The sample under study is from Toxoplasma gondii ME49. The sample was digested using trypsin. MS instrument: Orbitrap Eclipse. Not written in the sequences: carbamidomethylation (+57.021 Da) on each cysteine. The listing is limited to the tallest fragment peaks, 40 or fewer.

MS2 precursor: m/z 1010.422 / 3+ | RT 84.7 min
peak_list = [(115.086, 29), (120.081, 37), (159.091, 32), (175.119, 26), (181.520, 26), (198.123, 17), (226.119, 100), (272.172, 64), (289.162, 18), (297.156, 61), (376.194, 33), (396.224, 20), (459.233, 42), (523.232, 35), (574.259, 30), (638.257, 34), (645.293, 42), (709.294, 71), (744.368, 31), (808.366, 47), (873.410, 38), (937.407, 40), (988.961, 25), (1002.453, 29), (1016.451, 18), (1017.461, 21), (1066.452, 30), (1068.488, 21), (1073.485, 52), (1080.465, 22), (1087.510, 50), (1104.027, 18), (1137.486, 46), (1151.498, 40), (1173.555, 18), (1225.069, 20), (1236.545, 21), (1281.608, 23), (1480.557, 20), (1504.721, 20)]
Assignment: GDTEAQSGTGDDSDFPQGVVEEVADM(ox)SGGR, 90%
Mods: oxidation on M26
Share of listed intensity explained: 43%
Bond coverage: 9 of 29
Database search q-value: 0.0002
Protein's organism: Toxoplasma gondii
Precursor neutral mass: 3028.244 Da
Peak labels:
175.12: y1
289.16: y3
376.19: y4
523.23: y5
638.26: y6
709.29: y7
808.37: y8
937.41: y9
1066.45: y10
459.23: y5-CH4SO
645.29: y7-CH4SO
744.37: y8-CH4SO
873.41: y9-CH4SO
1002.45: y10-CH4SO
574.26: y11-H2O(2+)
120.08: imm. F